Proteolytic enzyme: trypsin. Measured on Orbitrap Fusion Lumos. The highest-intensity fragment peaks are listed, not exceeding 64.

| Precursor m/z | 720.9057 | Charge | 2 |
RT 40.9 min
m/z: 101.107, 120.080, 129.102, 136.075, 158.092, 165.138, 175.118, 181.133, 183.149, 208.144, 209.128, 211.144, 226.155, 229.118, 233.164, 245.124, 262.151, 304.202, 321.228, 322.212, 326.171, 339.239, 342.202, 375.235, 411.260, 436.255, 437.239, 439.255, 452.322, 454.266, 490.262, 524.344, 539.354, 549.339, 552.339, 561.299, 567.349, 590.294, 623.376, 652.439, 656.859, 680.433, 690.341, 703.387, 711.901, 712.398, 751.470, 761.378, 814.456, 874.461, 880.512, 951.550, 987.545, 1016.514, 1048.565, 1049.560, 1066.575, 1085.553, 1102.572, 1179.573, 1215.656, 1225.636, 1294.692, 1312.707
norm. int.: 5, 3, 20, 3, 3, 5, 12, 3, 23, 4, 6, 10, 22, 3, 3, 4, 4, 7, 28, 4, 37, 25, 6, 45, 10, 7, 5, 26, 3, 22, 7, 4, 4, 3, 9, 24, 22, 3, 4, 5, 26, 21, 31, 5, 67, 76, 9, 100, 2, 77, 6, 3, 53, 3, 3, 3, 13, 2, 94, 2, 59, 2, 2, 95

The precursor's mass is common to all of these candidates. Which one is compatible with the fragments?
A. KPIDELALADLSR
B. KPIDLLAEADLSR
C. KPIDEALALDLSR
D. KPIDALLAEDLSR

Selected: B, KPIDLLAEADLSR.

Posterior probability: 99%
Annotation: y1 (175.118); y2 (262.151); y3 (375.235); y4 (490.262); y5 (561.299); y6 (690.341); y7 (761.378); y8 (874.461); y9 (987.545); y10 (1102.572); y11 (1215.656); y12 (1312.707); y12++ (656.859); b2 (226.155); b3 (339.239); b4 (454.266); b5 (567.349); b6 (680.433); b7 (751.470); b8 (880.512); b9 (951.550); b10 (1066.575); y1-NH3 (158.092); y2-NH3 (245.124); y10-NH3 (1085.553); y12-H2O (1294.692); b2-H2O (208.144); b2-NH3 (209.128); b3-H2O (321.228); b3-NH3 (322.212); b4-H2O (436.255); b4-NH3 (437.239); b5-H2O (549.339); b10-H2O (1048.565); b10-NH3 (1049.560); a1 (101.107); a5 (539.354); a6 (652.439); p-H2O++ (711.901); p-NH3++ (712.398); internal PI-CO (183.149); internal PI (211.144); internal ID (229.118); internal PID (326.171); internal IDL (342.202); internal PIDL (439.255); internal PIDLL (552.339); internal PIDLLA (623.376)